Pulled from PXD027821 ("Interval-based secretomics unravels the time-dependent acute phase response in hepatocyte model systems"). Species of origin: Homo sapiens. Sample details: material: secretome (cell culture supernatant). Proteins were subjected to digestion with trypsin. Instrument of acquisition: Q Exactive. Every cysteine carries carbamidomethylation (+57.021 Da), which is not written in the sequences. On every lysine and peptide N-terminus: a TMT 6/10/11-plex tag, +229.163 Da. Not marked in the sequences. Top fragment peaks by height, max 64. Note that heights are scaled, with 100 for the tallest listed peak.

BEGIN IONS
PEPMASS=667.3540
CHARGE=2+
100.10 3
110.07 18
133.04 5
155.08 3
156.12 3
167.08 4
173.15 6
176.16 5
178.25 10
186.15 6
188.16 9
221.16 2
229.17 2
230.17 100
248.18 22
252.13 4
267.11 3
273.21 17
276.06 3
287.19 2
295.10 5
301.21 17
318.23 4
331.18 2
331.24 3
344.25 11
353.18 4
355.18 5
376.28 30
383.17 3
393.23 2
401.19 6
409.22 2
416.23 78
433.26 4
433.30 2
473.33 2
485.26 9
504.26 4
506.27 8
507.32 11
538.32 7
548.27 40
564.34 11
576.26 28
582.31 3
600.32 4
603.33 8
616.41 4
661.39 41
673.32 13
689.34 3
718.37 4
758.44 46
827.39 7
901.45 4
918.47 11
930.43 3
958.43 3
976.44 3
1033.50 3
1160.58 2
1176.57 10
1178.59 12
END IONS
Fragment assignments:
376.28,y1 +K
507.32,y2 +M
564.34,y3 +G
661.39,y4 +P
758.44,y5 +P
918.47,y6 +C
1033.50,y7 +D
301.21,b1 +A
416.23,b2 +D
576.26,b3 +C
673.32,b4 +P
827.39,b6 +PG
958.43,b7 +M
901.45,y6-NH3
273.21,a1
548.27,a3
930.43,a7
155.08,internal-PG
252.13,internal-PPG
276.06,internal-DC
383.17,internal-PPGM
133.04,immonium C(cam)
230.17,whole tag
Interpretation: ADCPPGMK
Match confidence: 0.99
Not ruled out: none
Chemical formula: C51[13C]8H98N12[15N]2O16S2 | Monoisotopic mass: 1332.6936 Da | Mass error: -0.1 ppm | Bonds covered: 7 of 7 | Protein: FHF complex subunit HOOK interacting protein 2A (FHIP2A, Q5W0V3) | Location: 97-104 | Protein's organism: Homo sapiens | Order not fixed by the main ion series: none